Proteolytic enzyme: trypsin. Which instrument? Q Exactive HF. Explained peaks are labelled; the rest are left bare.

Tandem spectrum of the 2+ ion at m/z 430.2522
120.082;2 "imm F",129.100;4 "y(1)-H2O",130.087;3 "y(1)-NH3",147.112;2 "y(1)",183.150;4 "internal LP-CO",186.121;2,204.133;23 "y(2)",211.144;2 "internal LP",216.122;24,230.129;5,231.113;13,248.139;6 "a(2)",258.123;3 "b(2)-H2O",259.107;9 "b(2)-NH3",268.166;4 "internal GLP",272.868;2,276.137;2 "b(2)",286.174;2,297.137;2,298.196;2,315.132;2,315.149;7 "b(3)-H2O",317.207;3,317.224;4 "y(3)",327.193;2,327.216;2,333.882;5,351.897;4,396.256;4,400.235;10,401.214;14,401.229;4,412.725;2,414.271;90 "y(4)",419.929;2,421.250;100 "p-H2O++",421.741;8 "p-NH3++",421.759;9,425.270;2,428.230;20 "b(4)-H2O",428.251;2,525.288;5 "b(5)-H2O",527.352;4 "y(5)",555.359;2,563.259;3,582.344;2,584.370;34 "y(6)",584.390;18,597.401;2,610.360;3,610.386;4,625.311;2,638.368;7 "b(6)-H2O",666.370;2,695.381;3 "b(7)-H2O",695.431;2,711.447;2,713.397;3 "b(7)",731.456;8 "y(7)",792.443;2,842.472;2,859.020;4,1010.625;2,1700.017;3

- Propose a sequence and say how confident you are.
  QFGLPIGK
How sure: almost certain

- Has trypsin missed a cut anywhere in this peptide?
  No, none.

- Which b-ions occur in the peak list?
  b2 and b7.

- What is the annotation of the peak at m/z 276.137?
  The peak at m/z 276.137 comes from b(2), that is, the first 2 residues (QF), charge 1+.

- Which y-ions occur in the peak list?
  y1, y2, y3, y4, y5, y6 and y7.